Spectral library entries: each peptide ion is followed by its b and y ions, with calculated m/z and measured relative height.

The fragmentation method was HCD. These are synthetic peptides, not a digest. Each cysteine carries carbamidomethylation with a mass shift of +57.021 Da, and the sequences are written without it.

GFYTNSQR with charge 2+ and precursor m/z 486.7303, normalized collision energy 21
768.363:100.0% (y6)
605.300:84.0% (y5)
384.685:78.0% (y6²⁺)
504.252:42.0% (y4)
205.097:38.0% (b2)
469.208:21.0% (b4)
368.160:18.0% (b3)
390.210:14.0% (y3)
175.119:7.0% (y1)
303.178:5.0% (y2)
458.220:4.0% (y7²⁺)

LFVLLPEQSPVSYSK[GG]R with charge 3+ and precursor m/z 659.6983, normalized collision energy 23
696.349:100.0% (y11²⁺)
858.968:33.0% (y14²⁺)
752.891:32.0% (y12²⁺)
809.433:24.0% (y13²⁺)
261.160:22.0% (b2)
360.228:15.0% (b3)
473.312:13.0% (b4)
586.396:11.0% (b5)
475.756:7.0% (y7²⁺)
950.505:6.0% (y7)
754.384:5.0% (y5)
932.502:5.0% (y15²⁺)
504.289:3.0% (y3)
1037.537:3.0% (y8)
519.272:2.0% (y8²⁺)
667.352:2.0% (y4)
1027.582:2.0% (b9)
1391.691:2.0% (y11)
583.302:1.0% (y9²⁺)
853.453:1.0% (y6)
1165.596:1.0% (y9)

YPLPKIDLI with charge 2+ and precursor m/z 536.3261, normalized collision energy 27
698.445:100.0% (y6)
454.794:59.0% (y8²⁺)
261.123:36.0% (b2)
811.529:35.0% (y7)
132.102:18.0% (y1)
908.582:18.0% (y8)
374.207:16.0% (b3)
940.550:16.0% (b8)
470.779:13.0% (b8²⁺)
827.466:11.0% (b7)
245.186:7.0% (y2)
414.237:6.0% (b7²⁺)
406.268:5.0% (y7²⁺)
712.439:5.0% (b6)
349.726:4.0% (y6²⁺)
601.392:4.0% (y5)
599.355:2.0% (b5)

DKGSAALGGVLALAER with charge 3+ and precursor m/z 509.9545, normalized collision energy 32
559.320:100.0% (y5)
672.404:68.0% (y6)
488.283:63.0% (y4)
757.384:44.0% (b9)
375.199:38.0% (y3)
856.452:36.0% (b10)
530.257:21.0% (b6)
175.119:15.0% (y1)
885.515:11.0% (y9)
304.162:9.0% (y2)
350.685:9.0% (b8²⁺)
643.341:9.0% (b7)
379.196:7.0% (b9²⁺)
336.706:4.0% (y6²⁺)
428.730:4.0% (b10²⁺)
700.362:4.0% (b8)
771.472:4.0% (y7)
969.536:4.0% (b11)
1040.573:4.0% (b12)
322.174:3.0% (b7²⁺)
244.129:2.0% (b2)
244.645:2.0% (y4²⁺)
459.220:2.0% (b5)
485.272:2.0% (b11²⁺)

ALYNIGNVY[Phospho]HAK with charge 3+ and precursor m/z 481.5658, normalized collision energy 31
868.371:100.0% (y7)
147.113:36.0% (y1)
598.238:36.0% (y4)
185.128:31.0% (b2)
981.455:26.0% (y8)
491.231:21.0% (y8²⁺)
697.307:18.0% (y5)
434.689:16.0% (y7²⁺)
811.350:13.0% (y6)
355.209:12.0% (y3)
548.253:11.0% (y9²⁺)
629.784:6.0% (y10²⁺)
218.150:5.0% (y2)
406.179:4.0% (y6²⁺)

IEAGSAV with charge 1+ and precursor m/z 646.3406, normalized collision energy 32
243.134:100.0% (b2)
314.171:30.0% (b3)
189.123:25.0% (y2)
404.214:19.0% (y5)
371.193:11.0% (b4)
458.225:10.0% (b5)
276.155:9.0% (y3)
529.262:8.0% (b6)
333.177:7.0% (y4)
118.086:4.0% (y1)
533.257:4.0% (y6)

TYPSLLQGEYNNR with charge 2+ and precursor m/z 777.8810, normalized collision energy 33
752.332:100.0% (y6)
880.391:95.0% (y7)
645.826:76.0% (y11²⁺)
993.475:71.0% (y8)
1290.644:65.0% (y11)
1193.591:30.0% (y10)
566.268:26.0% (y4)
1106.559:25.0% (y9)
265.118:19.0% (b2)
695.311:12.0% (y5)
403.205:9.0% (y3)
175.119:7.0% (y1)
289.162:5.0% (y2)
727.357:4.0% (y12²⁺)
440.699:3.0% (y7²⁺)
497.241:2.0% (y8²⁺)
553.783:2.0% (y9²⁺)
562.287:2.0% (b5)
675.371:2.0% (b6)
449.203:1.0% (b4)

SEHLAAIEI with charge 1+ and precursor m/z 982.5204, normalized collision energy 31
354.141:100.0% (b3)
609.299:90.0% (b6)
538.262:70.0% (b5)
467.225:57.0% (b4)
722.383:26.0% (b7)
851.426:15.0% (b8)
766.446:4.0% (y7)

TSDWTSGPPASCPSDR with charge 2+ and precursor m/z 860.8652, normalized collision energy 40
175.119:100.0% (y1)
1130.490:88.0% (y11)
986.436:83.0% (y9)
474.231:77.0% (y4)
1043.458:74.0% (y10)
889.383:60.0% (y8)
304.114:49.0% (b3)
1231.537:44.0% (y12)
721.293:39.0% (y6)
634.261:26.0% (y5)
493.722:22.0% (y9²⁺)
792.331:22.0% (y7)
189.087:20.0% (b2)
445.195:13.0% (y8²⁺)
490.193:9.0% (b4)
290.146:8.0% (y2)
377.178:6.0% (y3)
591.241:3.0% (b5)
1417.616:2.0% (y13)
1532.643:2.0% (y14)